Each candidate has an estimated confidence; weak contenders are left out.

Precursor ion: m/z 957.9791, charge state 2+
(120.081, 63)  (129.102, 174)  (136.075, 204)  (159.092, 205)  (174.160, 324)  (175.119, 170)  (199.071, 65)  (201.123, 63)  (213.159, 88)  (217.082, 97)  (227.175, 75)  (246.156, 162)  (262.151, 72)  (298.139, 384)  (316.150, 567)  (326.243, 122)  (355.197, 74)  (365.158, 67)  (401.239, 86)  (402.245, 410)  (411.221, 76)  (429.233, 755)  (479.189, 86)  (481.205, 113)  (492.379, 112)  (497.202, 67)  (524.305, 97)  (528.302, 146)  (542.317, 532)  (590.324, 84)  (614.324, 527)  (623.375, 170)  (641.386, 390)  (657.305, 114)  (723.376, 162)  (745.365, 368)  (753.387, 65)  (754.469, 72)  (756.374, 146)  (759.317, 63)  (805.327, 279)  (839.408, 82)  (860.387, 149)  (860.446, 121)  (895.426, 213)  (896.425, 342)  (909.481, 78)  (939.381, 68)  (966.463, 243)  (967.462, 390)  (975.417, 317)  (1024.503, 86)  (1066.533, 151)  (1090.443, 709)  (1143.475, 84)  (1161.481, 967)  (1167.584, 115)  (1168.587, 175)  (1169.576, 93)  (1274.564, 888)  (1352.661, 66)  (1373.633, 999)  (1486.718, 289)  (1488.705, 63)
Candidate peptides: {"DTVLIVLADDDMPDGVAR": "99%"}
Elemental formula: C81H135N21O30S
Calculated mass: 1913.9404 Da
Backbone bonds with an ion: 14 of 17
Source protein: AAA family ATPase (CDC48, Q59WG3)
Position in protein: 77-94
Taxon: Candida albicans
Stretches of unproven order: D1-T2, P13-D14, G15-V16
Ion assignments: 1373.633 -> y13, 1161.481 -> y11, 1274.564 -> y12, 429.233 -> b4, 1090.443 -> y10, 316.150 -> b3, 542.317 -> b5, 614.324 -> y6, 402.245 -> y4, 641.386 -> b6, 298.139 -> b3-H2O, 745.365 -> y7, 975.417 -> y9, 1486.718 -> y14, 175.119 -> y1, 623.375 -> b6-H2O, 246.156 -> y2, 860.387 -> y8, 326.243 -> internal VLI, 524.305 -> b5-H2O, 217.082 -> b2, 213.159 -> internal VL, 401.239 -> a4, 1143.475 -> y11-H2O, 411.221 -> b4-H2O, 227.175 -> internal LI, 754.469 -> b7, 199.071 -> b2-H2O, 201.123 -> internal TV

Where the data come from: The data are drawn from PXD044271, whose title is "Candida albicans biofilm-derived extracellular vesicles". Origin (species): Candida albicans. Proteomic identification of proteins carried by extracellular vesicles isolated from 48-h biofilms of Candida albicans, used to study the vesicles' roles in caspofungin tolerance, biofilm detachment and proteolytic activity. The deposited run covers vesicles from strain SC5314. Experimental condition: strain: SC5314; material: biofilm-derived extracellular vesicles; medium: RPMI 1640 with HEPES; time: 48 h biofilm growth. Protease for the digest: trypsin. Tandem mass spectra were obtained on Q Exactive HF.